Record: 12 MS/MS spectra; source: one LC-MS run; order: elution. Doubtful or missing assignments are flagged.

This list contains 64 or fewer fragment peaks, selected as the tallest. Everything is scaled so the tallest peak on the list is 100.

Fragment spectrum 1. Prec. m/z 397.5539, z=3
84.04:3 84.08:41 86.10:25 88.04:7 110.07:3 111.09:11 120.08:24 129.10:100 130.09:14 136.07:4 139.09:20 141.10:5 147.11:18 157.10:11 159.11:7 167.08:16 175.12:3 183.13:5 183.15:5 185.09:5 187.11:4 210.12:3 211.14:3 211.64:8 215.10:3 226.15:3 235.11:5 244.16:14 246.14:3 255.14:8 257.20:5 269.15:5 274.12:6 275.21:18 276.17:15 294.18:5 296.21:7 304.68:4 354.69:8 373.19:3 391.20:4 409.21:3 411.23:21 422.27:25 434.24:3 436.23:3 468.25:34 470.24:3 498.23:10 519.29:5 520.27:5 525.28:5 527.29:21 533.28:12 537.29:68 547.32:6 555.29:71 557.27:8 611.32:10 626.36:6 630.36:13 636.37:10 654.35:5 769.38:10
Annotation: y1 +K 147.11, y2 +K 275.21, y3 +F 422.27, y3^2+ 211.64, y4 +D 537.29, y4^2+ 269.15, y5 +V 636.37, b1 +[Delta:H(2)C(2)]-R 183.13, b2 +L 296.21, b3 +D 411.23, b4 +G 468.25, b5 +S 555.29, b6 +V 654.35, b7 +D 769.38, y1-H2O 129.10, y1-NH3 130.09, y2-H2O 257.20, y4-H2O 519.29, y4-NH3 520.27, a5 527.29, a6 626.36, SV-CO internal 159.11, SV internal 187.11, VD internal 215.10, FK internal 276.17, DFK internal 391.20, immonium K-NH3 84.08, immonium L/I 86.10, immonium D 88.04, immonium F 120.08
First choice: [Delta:H(2)C(2)]-RLDGSVDFKK - probable, 85%
Mods: an acetaldehyde adduct on the N-terminus
Protein match: Fibrinogen gamma chain (FGG, P02679)
Stretches of unproven order: none

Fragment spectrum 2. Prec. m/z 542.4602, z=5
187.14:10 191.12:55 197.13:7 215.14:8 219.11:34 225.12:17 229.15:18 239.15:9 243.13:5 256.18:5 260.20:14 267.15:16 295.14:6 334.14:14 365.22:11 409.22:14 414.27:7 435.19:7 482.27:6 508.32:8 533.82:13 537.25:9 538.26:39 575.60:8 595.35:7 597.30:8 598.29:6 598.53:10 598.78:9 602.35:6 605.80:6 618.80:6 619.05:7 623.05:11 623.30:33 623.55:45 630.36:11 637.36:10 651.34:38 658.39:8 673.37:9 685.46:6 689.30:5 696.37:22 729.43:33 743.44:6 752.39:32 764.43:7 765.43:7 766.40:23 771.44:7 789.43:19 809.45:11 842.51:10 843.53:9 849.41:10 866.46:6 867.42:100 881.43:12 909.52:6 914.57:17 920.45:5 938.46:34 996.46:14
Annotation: none made
First choice: no peptide assigned

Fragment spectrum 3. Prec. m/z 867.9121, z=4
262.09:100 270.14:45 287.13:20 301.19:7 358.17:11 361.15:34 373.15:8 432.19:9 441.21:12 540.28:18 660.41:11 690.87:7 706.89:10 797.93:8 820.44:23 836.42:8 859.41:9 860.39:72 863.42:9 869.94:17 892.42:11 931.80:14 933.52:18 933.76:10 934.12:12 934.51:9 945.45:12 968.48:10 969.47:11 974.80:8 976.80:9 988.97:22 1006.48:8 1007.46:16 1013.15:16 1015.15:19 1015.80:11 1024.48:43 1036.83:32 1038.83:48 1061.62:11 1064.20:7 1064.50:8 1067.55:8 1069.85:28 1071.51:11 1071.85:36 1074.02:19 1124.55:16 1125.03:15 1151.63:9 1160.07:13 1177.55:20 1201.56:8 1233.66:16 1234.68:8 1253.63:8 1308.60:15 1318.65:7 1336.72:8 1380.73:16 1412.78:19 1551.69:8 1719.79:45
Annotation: y6 660.41, y7 +C[Carbamidomethyl] 820.44, y8 +L 933.52, y9 +K 1061.62, y11 +GD 1233.66, y12 +F 1380.73, y12^2+ 690.87, y14^2+ +TL 797.93, y21^2+ 1253.63, y24^3+ +SAE 931.80, y25^3+ +E 974.80, y26^3+ +D 1013.15, y27^3+ +A 1036.83, y28^3+ +V 1069.85, b2 +TC[Carbamidomethyl] 262.09, b3 +V 361.15, b4 +A 432.19, precursor-H2O^4+ 863.42
First choice: TC[Carbamidomethyl]VADESAENC[Carbamidomethyl]DKSLH[Carbamidomethyl]TLFGDKLC[Carbamidomethyl]TVATLR - unlikely, 15%; else TC[Carbamidomethyl]VADESAENC[Carbamidomethyl]DK[Carbamidomethyl]SLHTLFGDKLC[Carbamidomethyl]TVATLR - unlikely, 15%

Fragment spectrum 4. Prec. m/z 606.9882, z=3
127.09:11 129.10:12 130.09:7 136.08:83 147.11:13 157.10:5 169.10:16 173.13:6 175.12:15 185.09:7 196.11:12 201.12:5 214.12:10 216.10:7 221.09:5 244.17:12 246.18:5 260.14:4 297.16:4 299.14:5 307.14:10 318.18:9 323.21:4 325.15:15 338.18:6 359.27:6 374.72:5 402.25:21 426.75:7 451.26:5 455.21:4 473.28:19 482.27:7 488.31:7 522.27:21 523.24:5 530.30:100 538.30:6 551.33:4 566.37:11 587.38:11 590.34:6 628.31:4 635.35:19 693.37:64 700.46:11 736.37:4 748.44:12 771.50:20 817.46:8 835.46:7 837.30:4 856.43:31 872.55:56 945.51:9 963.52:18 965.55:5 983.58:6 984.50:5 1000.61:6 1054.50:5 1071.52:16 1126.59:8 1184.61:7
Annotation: y1 +R 175.12, y4 +GVA 402.25, y5 +A 473.28, y6 +G 530.30, y7 +Y 693.37, y8 +Y 856.43, y10 +SQ 1071.52, y11 +L 1184.61, b2 +PS 185.09, b5 +LSH 522.27, b6 +L 635.35, b6^2+ 318.18, b7 +L 748.44, b7^2+ 374.72, b8 +S 835.46, b9 +Q 963.52, b9^2+ 482.27, b10 +Y 1126.59, y10-NH3 1054.50, b8-H2O 817.46, b9-H2O 945.51, a2 157.10, SL-CO internal 173.13, SL internal 201.12, SQ internal 216.10, YG internal 221.09, LSH internal 338.18, LSHL internal 451.26, immonium Y 136.08
First choice: PSLSHLLSQYYGAGVAR - confident, 99%
Mods: none
Protein match: N-acetylmuramoyl-L-alanine amidase (PGLYRP2, Q96PD5)
Stretches of unproven order: P1-S2, L3-H5, G14-A16

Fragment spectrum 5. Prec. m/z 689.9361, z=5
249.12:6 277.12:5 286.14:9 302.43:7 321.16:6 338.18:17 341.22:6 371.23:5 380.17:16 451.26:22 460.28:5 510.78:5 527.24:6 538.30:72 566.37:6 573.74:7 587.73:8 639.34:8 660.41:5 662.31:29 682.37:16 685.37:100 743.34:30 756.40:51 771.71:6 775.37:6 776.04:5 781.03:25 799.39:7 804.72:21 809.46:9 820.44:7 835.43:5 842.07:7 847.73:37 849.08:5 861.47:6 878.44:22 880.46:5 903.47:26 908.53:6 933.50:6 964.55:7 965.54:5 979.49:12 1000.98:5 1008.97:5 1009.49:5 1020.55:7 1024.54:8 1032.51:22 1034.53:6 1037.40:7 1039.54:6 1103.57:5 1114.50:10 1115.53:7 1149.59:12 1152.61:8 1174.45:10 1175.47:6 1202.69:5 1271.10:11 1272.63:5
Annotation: y2 +YR 338.18, y3 +L 451.26, y4 +S 538.30, y5 +F 685.37, y6 +A 756.40, y7 +F 903.47, y8 +E 1032.51, y28^3+ 1115.53, b10 1174.45, b10^2+ 587.73, y2-NH3 321.16, TF internal 249.12
First choice: TDTSHHDQDHPTFNK[Carbamyl]ITPNLAEFAFSLYR - unlikely, 30%

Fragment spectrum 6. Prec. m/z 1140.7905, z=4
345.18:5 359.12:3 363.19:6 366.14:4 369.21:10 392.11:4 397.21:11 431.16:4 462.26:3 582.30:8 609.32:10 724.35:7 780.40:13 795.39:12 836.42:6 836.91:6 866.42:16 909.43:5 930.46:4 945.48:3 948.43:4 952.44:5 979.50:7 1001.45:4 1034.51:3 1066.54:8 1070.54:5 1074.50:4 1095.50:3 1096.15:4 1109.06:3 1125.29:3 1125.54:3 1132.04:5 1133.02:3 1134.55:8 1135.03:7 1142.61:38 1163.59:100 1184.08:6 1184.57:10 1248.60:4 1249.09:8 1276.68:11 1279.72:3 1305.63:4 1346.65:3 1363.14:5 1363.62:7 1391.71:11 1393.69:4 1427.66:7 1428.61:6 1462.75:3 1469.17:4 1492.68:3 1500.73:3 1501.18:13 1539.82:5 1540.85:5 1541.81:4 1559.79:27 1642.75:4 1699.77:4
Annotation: y3 +ESK 363.19, y4 +V 462.26, y5 +F 609.32, y6 +D 724.35, y7 +A 795.39, y8 +A 866.42, y9 +L 979.50, y10 +S 1066.54, y11 +P 1163.59, y11^2+ 582.30, y12 +L 1276.68, y13 +D 1391.71, y14 +A 1462.75, y15 +P 1559.79, y15^2+ 780.40, b7 948.43, b16^2+ 1034.51, b18^2+ +AE 1134.55, b19^2+ +V 1184.08, b20^2+ +E 1248.60, b21^2+ +N 1305.63, b22^2+ +D 1363.14, b23^2+ +E 1427.66, b24^2+ +M[Oxidation] 1501.18, b27^2+ +PAD 1642.75, b27^3+ 1095.50, y3-H2O 345.18, y15-H2O 1541.81, y17-H2O^2+ 909.43, b18-H2O^2+ 1125.54, b24-NH3^2+ 1492.68, END internal 359.12, PSLA internal 369.21, DEM[Oxidation] internal 392.11, PADL internal 397.21, M[Oxidation]PAD internal 431.16
First choice: LKEC[Carbamidomethyl]C[Carbamidomethyl]EKPLLEK[Acetyl]SHC[Carbamidomethyl]IAEVENDEM[Oxidation]PADLPSLAADFVESK - likely, 65%; else LK[Acetyl]EC[Carbamidomethyl]C[Carbamidomethyl]EKPLLEKSHC[Carbamidomethyl]IAEVENDEM[Oxidation]PADLPSLAADFVESK - unlikely, 5%

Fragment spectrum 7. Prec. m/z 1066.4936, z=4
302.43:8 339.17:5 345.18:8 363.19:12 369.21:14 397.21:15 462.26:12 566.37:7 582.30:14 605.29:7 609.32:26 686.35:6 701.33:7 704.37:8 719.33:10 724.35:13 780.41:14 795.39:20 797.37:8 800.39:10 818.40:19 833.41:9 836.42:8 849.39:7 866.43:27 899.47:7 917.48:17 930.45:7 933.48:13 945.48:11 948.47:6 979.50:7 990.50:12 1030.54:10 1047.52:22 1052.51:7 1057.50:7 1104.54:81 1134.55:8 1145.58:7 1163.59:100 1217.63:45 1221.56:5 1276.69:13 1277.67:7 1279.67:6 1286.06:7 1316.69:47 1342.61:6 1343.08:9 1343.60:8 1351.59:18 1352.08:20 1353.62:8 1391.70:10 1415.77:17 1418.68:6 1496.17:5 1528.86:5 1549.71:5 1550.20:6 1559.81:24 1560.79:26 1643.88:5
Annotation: y3 +ESK 363.19, y4 +V 462.26, y5 +F 609.32, y6 +D 724.35, y7 +A 795.39, y8 +A 866.43, y9 +L 979.50, y11 +PS 1163.59, y11^2+ 582.30, y12 +L 1276.69, y13 +D 1391.70, y15 +PA 1559.81, y15^2+ 780.41, b20^2+ 1221.56, b21^2+ +E 1286.06, b22^2+ +M 1351.59, y3-H2O 345.18, y8-NH3 849.39, y11-H2O 1145.58, b22-NH3^2+ 1343.08, PSLA internal 369.21, PADL internal 397.21
First choice: EC[Carbamidomethyl]C[Carbamidomethyl]EKPLLEKSHC[Carbamidomethyl]IAEVENDEMPADLPSLAADFVESK isolated at M+2 - probable, 85%
Mods: carbamidomethylation on C2, carbamidomethylation on C3 and carbamidomethylation on C13
Protein match: Albumin (ALB, P02768)
Stretches of unproven order: E1-D20, P23-A24, P27-S28, E35-K37

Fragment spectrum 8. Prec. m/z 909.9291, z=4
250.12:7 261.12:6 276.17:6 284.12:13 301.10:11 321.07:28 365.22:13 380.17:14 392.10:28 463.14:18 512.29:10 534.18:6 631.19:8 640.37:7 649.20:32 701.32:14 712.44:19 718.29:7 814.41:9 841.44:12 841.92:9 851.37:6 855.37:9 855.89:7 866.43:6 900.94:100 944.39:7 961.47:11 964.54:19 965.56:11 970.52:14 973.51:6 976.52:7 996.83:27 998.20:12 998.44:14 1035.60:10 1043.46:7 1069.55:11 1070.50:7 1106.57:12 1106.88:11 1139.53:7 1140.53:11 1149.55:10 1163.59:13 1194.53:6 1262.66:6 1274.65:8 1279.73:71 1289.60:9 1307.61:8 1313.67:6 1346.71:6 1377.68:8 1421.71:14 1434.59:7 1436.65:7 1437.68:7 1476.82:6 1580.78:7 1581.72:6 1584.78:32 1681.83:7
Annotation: y6 712.44, y8 +EE 970.52, y11 +PLV 1279.73, y11^2+ 640.37, y16^2+ 973.51, y22^2+ 1377.68, y24^3+ +PH 996.83, b2 +C[Carbamidomethyl]C[Carbamidomethyl] 321.07, b3 +A 392.10, b4 +A 463.14, b5 +A 534.18, b6 +D 649.20, b6-H2O 631.19, ADP internal 284.12
First choice: C[Carbamidomethyl]C[Carbamidomethyl]AAADPHEC[Carbamidomethyl]YAK[Carboxymethyl]VFDEFKPLVEEPQNLIK - unlikely, 35%

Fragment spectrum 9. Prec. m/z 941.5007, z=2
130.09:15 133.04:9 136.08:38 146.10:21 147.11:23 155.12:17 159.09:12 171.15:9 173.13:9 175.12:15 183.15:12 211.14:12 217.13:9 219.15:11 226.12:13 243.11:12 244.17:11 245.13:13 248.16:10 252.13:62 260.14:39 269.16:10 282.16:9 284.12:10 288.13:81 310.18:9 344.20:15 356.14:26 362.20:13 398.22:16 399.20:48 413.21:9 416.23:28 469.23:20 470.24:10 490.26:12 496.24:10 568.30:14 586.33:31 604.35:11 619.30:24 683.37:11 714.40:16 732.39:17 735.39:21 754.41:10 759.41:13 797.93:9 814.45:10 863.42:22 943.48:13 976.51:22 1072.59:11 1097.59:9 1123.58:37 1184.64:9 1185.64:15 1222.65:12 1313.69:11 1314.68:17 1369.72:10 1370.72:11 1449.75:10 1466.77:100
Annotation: y1 +K 147.11, y2 +T 248.16, y3 +N 362.20, y4 +Q 490.26, y5 +E 619.30, y6 +I 732.39, y7 +M 863.42, y8 +L 976.51, y9 +F 1123.58, y10 +V 1222.65, y11 +F 1369.72, y12 +P 1466.77, y13^2+ +K 797.93, b2 +[Delta:H(2)C(2)]-FN 288.13, b3 +K 416.23, b6 +PFV 759.41, y1-NH3 130.09, y3-H2O 344.20, y12-NH3 1449.75, b3-H2O 398.22, b3-NH3 399.20, a1 146.10, a2 260.14, PF-CO internal 217.13, QN internal 243.11, PF internal 245.13, PFVFL internal 604.35, PFVFLM internal 735.39, y11 isotope 1370.72
First choice: [Delta:H(2)C(2)]-FNKPFVFLMIEQNTK - probable, 85%
Mods: an acetaldehyde adduct on the N-terminus
Protein match: Alpha-1-antitrypsin (SERPINA1, P01009)
Stretches of unproven order: F1-N2

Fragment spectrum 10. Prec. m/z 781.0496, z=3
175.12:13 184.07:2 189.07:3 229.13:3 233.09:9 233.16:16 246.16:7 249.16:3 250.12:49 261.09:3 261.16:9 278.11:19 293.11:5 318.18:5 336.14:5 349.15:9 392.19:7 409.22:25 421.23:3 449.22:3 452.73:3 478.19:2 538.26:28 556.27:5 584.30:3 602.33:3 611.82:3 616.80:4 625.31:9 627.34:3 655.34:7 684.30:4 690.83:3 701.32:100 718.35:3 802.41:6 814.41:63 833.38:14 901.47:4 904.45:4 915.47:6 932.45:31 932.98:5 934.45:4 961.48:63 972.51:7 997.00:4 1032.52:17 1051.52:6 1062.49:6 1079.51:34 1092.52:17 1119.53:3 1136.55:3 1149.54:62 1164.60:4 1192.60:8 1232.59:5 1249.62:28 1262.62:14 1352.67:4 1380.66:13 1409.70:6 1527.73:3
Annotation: none made
First choice: unidentified

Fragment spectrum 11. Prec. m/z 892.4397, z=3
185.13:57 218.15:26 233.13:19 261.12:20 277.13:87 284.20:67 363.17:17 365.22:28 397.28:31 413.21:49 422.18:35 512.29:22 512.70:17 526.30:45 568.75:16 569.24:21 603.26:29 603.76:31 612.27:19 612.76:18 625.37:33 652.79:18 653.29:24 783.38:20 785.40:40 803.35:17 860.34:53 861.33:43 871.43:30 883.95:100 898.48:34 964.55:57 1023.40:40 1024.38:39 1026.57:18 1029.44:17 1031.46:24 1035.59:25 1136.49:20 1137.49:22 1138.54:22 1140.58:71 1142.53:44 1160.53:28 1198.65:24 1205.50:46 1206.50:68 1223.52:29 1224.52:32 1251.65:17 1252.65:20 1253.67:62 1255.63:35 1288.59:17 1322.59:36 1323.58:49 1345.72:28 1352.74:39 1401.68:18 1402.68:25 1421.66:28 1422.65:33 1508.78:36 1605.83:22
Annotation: y3 +HEK 413.21, y4 +L 526.30, y5 +V 625.37, y6 +C[Carbamidomethyl] 785.40, y7 +L 898.48, y9 +NQ 1140.58, y10 +L 1253.67, y11 +V 1352.74, b7 860.34, b8 +Y 1023.40, b9 +L 1136.49, b9^2+ 568.75, b10 +S 1223.52, b10^2+ 612.27, b11 +V 1322.59, b12 +V 1421.66, b10-H2O 1205.50, b10-NH3 1206.50, b10-H2O^2+ 603.26, b10-NH3^2+ 603.76, b11-H2O^2+ 652.79, b9^2+ isotope 569.24, b11-H2O^2+ isotope 653.29, b9 isotope 1137.49, b10 isotope 1224.52, b11 isotope 1323.58, b12 isotope 1422.65
First choice: RMPC[Carbamidomethyl]AEDYLSVVLNQLC[Carbamidomethyl]VLHEK isolated at M+1 - probable, 85%
Mods: carbamidomethylation on C4 and carbamidomethylation on C17
Protein match: Albumin (ALB, P02768)
Stretches of unproven order: R1-D7, N14-Q15, H20-K22

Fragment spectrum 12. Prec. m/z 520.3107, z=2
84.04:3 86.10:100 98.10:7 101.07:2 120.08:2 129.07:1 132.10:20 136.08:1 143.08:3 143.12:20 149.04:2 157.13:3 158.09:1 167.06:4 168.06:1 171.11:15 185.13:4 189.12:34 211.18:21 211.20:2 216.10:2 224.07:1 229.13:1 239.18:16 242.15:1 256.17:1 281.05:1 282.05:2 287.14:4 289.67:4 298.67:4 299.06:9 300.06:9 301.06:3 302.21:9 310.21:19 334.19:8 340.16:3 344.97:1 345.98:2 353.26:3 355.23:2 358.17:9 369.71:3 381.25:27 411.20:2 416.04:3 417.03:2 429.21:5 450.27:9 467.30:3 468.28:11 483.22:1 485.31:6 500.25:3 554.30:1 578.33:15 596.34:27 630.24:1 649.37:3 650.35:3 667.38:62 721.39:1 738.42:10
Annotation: y1 +L 132.10, y2 +G 189.12, y3 +L 302.21, b2 +[Delta:H(2)C(2)]-LV 239.18, b3 +A 310.21, b4 +A 381.25, b5 +S 468.28, b6 +Q 596.34, b7 +A 667.38, b8 +A 738.42, y2-H2O 171.11, y4-H2O 355.23, b5-H2O 450.27, b6-H2O 578.33, b7-H2O 649.37, b7-NH3 650.35, b8-NH3 721.39, a2 211.18, a4 353.26, AA internal 143.08, AL-CO internal 157.13, AL internal 185.13, SQ internal 216.10, VAA internal 242.15, AAL internal 256.17, ASQ internal 287.14, AASQ internal 358.17, immonium Q-NH3 84.04, immonium L/I 86.10, immonium Q 101.07
First choice: [Delta:H(2)C(2)]-LVAASQAALGL - probable, 90%
Mods: an acetaldehyde adduct on the N-terminus
Protein match: Albumin (ALB, P02768)
Stretches of unproven order: L1-V2

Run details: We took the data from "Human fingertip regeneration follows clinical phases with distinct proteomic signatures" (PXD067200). Derived from Homo sapiens. Human fingertip amputations were treated with a silicone finger cap with a reservoir from which wound fluid was collected at regular intervals during regeneration. Wound fluid proteomes were profiled by gel-based LC-MS/MS to characterize four clinically defined regeneration phases (coagulation, hypergranulation, proliferation, epithelialization). Each wound fluid sample was separated on a gel and cut into several regions that were measured separately. Recorded for this sample: material: wound fluid; clinical group: fingertip amputation wound; treatment: silicone finger cap. Proteins were subjected to digestion with trypsin. Acquisition was done on Q Exactive HF.